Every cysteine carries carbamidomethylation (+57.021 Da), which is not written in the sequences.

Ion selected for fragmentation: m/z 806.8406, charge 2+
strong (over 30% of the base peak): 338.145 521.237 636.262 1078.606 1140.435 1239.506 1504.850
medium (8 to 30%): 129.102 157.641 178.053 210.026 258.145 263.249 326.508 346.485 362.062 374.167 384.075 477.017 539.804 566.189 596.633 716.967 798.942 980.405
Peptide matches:
1. GGSTAVCCAIDMDQK | 0.90
Mods: only the fixed ones
Molecular formula: C62H105N19O25S3
Matched intensity: 44%
Bonds covered: 5 of 14
From protein: Protein phosphatase fem-2 (fem-2, P49594)
Protein positions: 260-274
Measured neutral mass: 1611.667 Da
Annotation:
y4	521.237
y5	636.262
y8	980.405
y9	1140.435
y10	1239.506
b5	374.167
y1-H2O	129.102
y2-NH3	258.145

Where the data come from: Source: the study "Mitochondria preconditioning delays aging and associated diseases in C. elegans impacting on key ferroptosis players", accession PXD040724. The sample was prepared from Caenorhabditis elegans. About 4000 worms per sample lysed with a TissueLyser II, in-solution tryptic digestion, micro-SPE clean-up, LC-MS/MS on a Q Exactive. The sample: material: whole worms; extract: tryptic digest of worm lysate. Protease: trypsin. MS/MS acquired on Q Exactive.